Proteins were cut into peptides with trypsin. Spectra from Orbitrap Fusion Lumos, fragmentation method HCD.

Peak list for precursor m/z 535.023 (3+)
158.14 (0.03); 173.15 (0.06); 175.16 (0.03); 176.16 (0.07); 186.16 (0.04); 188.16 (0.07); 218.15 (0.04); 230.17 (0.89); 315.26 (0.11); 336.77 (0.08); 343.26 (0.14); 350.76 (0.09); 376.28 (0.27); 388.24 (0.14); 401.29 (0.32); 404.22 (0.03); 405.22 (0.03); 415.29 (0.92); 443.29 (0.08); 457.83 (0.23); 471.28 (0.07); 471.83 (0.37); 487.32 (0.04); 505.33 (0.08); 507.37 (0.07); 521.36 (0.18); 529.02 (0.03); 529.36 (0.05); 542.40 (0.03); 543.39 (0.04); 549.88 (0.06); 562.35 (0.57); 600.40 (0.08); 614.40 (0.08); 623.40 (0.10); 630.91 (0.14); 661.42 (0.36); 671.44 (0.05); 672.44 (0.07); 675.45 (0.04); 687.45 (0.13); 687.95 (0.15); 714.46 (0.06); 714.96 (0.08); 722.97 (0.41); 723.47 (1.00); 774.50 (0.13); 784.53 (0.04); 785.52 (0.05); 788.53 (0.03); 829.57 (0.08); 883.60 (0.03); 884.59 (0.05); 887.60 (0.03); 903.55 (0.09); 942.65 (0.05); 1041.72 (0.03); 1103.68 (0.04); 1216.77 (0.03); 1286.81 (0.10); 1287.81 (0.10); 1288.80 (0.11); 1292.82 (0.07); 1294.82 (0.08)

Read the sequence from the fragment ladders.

The precursor ion (m/z 535.023, charge 3+) has a neutral mass of 1602.047 Da.

Reading the y ions from the C-terminus, with water plus a proton (19.018) as the start:
y1 376.28: +357.26 = K(+229.16)
y2 505.33: +129.05 = E
y3 562.35: +57.02 = G
y4 661.42: +99.07 = V
y5 774.50: +113.08 = L/I
y6 903.55: +129.05 = E
Whole peptide (MH+) minus the last y ion: 699.50 = a gap, perhaps K(+229.16) + L/I, after taking off the terminal +229.16

Reading the b ions from the N-terminus, with a proton (1.007) as the start:
b1 343.26: +342.25 = L/I with the terminal +229.16
b3 829.57: +486.31 = a gap, perhaps E + K(+229.16)
b4 942.65: +113.08 = L/I
b5 1041.72: +99.07 = V
What is left from the last b ion to MH+ less water: 543.32 = a gap, perhaps K(+229.16) + W

The complement of y 903.55 lies 357.25 from b 343.26: K(+229.16)

The match is (tmt)-LK(tmt)EIVGEK(tmt) (calculated mass 1602.032 Da). Caveat: nothing in these steps tells L from I.

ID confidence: secure, 99%
Matched peaks: {"230.17": "whole tag", "315.26": "a1", "343.26": "b1", "350.76": "b2^2+", "376.28": "y1", "415.29": "b3^2+", "471.83": "b4^2+", "487.32": "y2-H2O", "505.33": "y2", "521.36": "b5^2+", "529.02": "precursor-H2O^3+", "529.36": "precursor-H2O^3+ isotope", "549.88": "b6^2+", "562.35": "y3", "600.40": "internal K(tmt)EI", "614.40": "b7^2+", "630.91": "y7^2+", "661.42": "y4", "774.50": "y5", "829.57": "b3", "903.55": "y6", "942.65": "b4", "1041.72": "b5"}